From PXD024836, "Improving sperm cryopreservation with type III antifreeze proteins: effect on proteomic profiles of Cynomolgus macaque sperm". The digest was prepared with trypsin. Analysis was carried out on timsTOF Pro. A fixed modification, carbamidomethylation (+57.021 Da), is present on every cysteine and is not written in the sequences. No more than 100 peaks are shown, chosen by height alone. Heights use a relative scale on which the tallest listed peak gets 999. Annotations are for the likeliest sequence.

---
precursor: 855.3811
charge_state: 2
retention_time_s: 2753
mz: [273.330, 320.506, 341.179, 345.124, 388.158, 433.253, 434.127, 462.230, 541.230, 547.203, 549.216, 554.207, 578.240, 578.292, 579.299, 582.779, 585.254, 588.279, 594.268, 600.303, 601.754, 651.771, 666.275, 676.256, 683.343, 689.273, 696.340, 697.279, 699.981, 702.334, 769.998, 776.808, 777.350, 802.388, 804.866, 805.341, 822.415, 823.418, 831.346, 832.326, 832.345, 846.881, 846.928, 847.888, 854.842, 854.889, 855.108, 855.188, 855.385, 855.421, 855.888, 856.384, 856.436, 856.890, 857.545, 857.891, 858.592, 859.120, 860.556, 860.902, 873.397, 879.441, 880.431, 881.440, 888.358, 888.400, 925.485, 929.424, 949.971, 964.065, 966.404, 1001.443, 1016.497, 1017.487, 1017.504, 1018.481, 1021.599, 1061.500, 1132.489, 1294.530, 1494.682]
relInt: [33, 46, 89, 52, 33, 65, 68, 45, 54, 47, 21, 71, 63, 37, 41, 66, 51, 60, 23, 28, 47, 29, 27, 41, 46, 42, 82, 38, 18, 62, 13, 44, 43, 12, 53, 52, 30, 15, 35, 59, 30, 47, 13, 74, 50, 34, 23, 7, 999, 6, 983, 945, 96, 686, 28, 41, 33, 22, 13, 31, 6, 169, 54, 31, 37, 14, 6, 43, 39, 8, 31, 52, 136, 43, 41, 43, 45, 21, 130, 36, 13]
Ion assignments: {"578.292": "y5", "822.415": "y7 +LM", "879.441": "y8 +G", "1016.497": "y9 +H", "696.340": "y12++ +IDF", "804.866": "y14++ +GC", "831.346": "b7", "888.358": "b8 +G", "1001.443": "b9 +L", "1132.489": "b10 +M", "697.279": "b12++ +CT", "846.881": "precursor-NH3++", "855.385": "precursor++", "823.418": "y7 13C", "832.345": "b7 13C", "855.888": "precursor++ 13C", "856.384": "precursor++ 13C2", "856.890": "precursor++ 13C3", "1017.504": "y9 13C"}
Top candidate: TGCIDFHGLMCTVAK (very strong, 99%)
Monoisotopic mass: 1708.7735 Da; Error: -15.1 ppm; Neutral mass: 1708.748 Da; Order not fixed by the main ion series: G2-C3, I4-F6, C11-T12, V13-K15